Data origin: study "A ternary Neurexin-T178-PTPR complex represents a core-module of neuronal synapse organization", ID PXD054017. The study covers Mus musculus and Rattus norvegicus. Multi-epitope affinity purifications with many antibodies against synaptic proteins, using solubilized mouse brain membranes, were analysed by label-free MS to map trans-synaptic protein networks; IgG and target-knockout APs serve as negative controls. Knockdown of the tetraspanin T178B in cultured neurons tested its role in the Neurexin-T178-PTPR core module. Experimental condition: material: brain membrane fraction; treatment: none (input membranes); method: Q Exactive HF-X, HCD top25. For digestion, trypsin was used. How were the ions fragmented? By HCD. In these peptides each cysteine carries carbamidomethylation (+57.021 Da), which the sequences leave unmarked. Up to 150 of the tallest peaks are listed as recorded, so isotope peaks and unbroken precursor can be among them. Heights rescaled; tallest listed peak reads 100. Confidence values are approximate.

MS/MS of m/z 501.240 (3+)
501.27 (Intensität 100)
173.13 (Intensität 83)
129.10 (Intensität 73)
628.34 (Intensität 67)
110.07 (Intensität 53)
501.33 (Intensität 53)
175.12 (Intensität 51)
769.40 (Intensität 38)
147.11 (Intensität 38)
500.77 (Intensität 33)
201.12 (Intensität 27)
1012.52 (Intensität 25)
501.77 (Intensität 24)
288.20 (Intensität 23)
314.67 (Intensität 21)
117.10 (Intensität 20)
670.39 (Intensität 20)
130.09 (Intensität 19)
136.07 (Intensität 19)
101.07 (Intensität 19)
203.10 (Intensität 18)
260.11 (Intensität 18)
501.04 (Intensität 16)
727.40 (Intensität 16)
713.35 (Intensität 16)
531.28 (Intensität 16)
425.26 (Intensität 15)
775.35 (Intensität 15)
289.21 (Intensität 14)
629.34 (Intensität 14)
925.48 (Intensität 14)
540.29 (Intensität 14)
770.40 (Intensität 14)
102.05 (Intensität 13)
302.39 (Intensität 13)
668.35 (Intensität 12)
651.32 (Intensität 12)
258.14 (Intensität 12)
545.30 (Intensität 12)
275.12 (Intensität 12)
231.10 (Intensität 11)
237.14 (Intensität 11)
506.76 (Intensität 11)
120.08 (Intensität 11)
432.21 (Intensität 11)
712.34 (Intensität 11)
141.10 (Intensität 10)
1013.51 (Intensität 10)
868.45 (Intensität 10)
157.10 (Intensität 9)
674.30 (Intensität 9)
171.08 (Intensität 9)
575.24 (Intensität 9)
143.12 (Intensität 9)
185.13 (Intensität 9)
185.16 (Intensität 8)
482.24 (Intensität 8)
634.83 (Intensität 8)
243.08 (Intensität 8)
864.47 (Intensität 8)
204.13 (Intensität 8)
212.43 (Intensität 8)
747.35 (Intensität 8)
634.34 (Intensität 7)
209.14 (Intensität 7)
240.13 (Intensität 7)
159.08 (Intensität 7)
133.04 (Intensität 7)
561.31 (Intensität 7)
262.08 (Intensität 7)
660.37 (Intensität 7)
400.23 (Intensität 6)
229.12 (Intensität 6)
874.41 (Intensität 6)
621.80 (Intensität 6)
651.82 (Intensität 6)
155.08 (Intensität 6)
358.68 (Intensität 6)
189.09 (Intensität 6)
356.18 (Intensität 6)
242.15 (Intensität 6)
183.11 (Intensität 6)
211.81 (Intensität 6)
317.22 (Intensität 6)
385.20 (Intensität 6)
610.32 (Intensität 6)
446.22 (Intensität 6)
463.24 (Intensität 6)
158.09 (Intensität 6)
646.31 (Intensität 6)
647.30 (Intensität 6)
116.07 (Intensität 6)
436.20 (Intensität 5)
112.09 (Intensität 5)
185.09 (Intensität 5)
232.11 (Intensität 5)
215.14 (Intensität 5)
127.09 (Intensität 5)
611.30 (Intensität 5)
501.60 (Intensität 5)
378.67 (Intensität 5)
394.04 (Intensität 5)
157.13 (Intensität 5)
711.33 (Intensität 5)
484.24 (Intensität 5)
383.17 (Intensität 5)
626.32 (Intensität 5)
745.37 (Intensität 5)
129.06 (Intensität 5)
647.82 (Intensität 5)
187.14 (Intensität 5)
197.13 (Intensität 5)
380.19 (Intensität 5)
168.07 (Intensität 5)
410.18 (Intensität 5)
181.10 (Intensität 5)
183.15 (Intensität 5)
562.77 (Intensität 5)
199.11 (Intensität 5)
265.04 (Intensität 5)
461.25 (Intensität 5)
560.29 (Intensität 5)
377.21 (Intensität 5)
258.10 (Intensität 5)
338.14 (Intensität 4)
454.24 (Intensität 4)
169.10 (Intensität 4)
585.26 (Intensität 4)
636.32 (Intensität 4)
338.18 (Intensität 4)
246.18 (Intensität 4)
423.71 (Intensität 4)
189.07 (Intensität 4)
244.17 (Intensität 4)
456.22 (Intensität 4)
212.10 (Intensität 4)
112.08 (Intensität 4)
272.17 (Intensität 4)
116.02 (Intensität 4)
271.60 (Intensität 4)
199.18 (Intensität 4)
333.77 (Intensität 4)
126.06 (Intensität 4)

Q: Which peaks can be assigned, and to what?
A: 175.12 is y1; 288.20 is y2; 425.26 is y3; 540.29 is y4; 668.35 is y5; 769.40 is y6; 385.20 is y6^2; 868.45 is y7; 925.48 is y8; 463.24 is y8^2; 1012.52 is y9; 506.76 is y9^2; 621.80 is y11^2; 260.11 is b2; 158.09 is y1-NH3; 651.32 is y5-NH3; 454.24 is y8-H2O^2; 562.77 is y10-NH3^2; 232.11 is a2; 240.13 is internal GVT-H2O; 258.14 is internal GVT; 101.07 is Q immonium; 102.05 is E immonium; 110.07 is H immonium; 112.09 is R-NH3 immonium; 133.04 is C(cam) immonium; 770.40 is y6+i

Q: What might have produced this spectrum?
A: VCTESGVTQDHIR
Certainty: 0.99
Other contenders: -